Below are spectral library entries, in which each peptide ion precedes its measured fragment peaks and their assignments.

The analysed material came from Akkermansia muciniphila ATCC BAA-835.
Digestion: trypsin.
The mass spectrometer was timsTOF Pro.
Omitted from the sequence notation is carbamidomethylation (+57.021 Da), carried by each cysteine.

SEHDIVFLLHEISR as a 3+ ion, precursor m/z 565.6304
238.129 [173] 249.124 [174] 262.152 [161](y(2)) 282.081 [137] 297.664 [195] 321.173 [419](y(5)^2) 328.112 [156] 354.132 [345] 354.141 [236](b(3)) 357.223 [135](y(3)-H2O)
364.230 [156] 375.233 [338](y(3)) 377.718 [184](y(6)^2) 405.696 [147](b(7)-H2O^2) 425.174 [165] 465.257 [141] 469.172 [139](b(4)) 472.246 [271] 484.882 [163] 494.365 [239]
495.220 [152](int. EHDI) 504.270 [501](y(4)) 514.270 [154] 516.249 [217] 521.723 [189] 522.616 [174] 533.252 [178] 536.882 [124] 536.959 [282] 537.289 [319]
548.613 [228] 554.286 [178] 556.008 [148] 557.325 [199](y(9)^2) 560.901 [191] 561.302 [267] 582.248 [260](b(5)) 595.337 [141] 596.302 [121](b(10)^2) 597.818 [161]
609.334 [193] 614.369 [208] 641.331 [1857](y(5)) 654.362 [210] 661.691 [254] 662.843 [126] 663.287 [143] 677.294 [173] 689.274 [121] 717.879 [137]
727.393 [202] 754.417 [935](y(6)) 795.917 [182](y(13)-NH3^2) 802.451 [122] 811.371 [139] 814.384 [119] 828.386 [1378](b(7)) 942.472 [284] 1014.570 [907](y(8)) 1341.753 [1139](y(11))
1478.811 [3235](y(12)) 1677.874 [651] 1693.790 [686] 1694.885 [10000](precursor)
Confidence in the match: 0.99

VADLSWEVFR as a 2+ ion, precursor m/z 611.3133
246.121 [178] 275.120 [191] 286.137 [2998](b(3)) 322.190 [625](y(2)) 341.180 [288] 355.193 [191] 369.180 [378] 370.165 [263] 371.225 [1130](a(4)) 373.228 [208]
378.044 [198] 392.198 [191] 397.230 [178] 399.222 [1103](b(4)) 403.198 [182](y(6)-H2O^2) 415.221 [272] 421.251 [411](y(3)) 436.429 [258] 441.228 [228] 458.260 [196](a(5))
468.242 [704](b(5)-H2O) 485.213 [189] 486.250 [854](b(5)) 487.024 [185] 503.216 [182] 517.259 [205](y(8)-H2O^2) 525.709 [332] 526.763 [325] 532.258 [309] 536.688 [240]
541.234 [171] 543.331 [171] 547.158 [180] 550.294 [1576](y(4)) 551.317 [247] 552.774 [198](y(9)-H2O^2) 553.268 [660](y(9)-NH3^2) 562.784 [196] 572.247 [168] 586.270 [381]
593.806 [210] 604.273 [381] 614.327 [261] 616.297 [205] 619.419 [249] 661.276 [212] 682.636 [288] 683.339 [187] 696.817 [175] 702.308 [459]
730.328 [309] 736.342 [441] 736.374 [4609](y(5)) 739.383 [180] 802.886 [240] 823.404 [10000](y(6)) 884.448 [240] 936.488 [900](y(7)) 1051.521 [2654](y(8)) 1052.495 [2732]
1122.549 [441](y(9)) 1124.560 [284] 1202.604 [648] 1221.624 [2808](precursor)
Confidence in the match: 0.99